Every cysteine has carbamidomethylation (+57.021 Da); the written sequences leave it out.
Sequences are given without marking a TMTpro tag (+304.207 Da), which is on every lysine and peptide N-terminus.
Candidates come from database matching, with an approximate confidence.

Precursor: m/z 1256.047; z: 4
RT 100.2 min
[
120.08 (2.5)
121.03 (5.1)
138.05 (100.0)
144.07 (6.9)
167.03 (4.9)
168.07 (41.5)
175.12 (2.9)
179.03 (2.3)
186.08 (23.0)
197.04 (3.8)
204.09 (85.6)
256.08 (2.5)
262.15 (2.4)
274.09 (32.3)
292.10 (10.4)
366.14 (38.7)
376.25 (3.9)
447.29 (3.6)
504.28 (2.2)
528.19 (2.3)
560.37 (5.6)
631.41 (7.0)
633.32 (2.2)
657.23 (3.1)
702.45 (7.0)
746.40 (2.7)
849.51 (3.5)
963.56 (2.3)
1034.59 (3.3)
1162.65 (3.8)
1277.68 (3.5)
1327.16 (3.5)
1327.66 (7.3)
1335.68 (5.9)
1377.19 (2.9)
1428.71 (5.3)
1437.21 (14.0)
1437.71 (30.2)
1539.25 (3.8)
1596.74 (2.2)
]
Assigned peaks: none made
Best match: unknown
Precursor neutral mass: 5020.159 Da

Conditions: The sample derives from Homo sapiens. The protease here was trypsin. Acquisition: HCD on Orbitrap Exploris 480.